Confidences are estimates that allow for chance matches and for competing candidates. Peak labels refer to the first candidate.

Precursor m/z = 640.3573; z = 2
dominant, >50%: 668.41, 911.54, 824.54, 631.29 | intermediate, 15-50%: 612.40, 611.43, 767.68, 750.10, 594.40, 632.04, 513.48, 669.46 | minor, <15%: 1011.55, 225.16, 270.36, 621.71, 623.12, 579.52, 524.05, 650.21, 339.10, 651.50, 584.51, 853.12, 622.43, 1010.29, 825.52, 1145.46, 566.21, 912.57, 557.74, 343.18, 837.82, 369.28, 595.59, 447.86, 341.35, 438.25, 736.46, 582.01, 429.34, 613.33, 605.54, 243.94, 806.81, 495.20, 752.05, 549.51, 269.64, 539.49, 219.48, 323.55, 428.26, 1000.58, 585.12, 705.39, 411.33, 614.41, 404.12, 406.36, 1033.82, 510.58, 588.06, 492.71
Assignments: y5 611.43 | y6 668.41 | y7 767.68 | y8 824.54 | y9 911.54 | b3 270.36 | b4 369.28 | b6 513.48 | b7 612.40 | b11-H2O 1000.58 | a4 341.35 | y5-NH3 or b7-H2O 594.40 | parent-H2O 2+ 631.29 | b7 13C 613.33 | y8 13C 825.52 | y9 13C 912.57
Proposed peptides: {"IGVVSGVGTFTSR": "very strong"}
PTMs: none | Mass error: +5.3 ppm | Explained intensity: 63% | Bonds covered: 6 of 12 | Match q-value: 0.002 | Organism: Serendipita vermifera | Residues the ladder does not order: I1-V3, T9-R13

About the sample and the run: organism=Serendipita vermifera MAFF 305830. Digestion of the proteins employed trypsin. The fragment scans are low resolution (about ±0.5 m/z).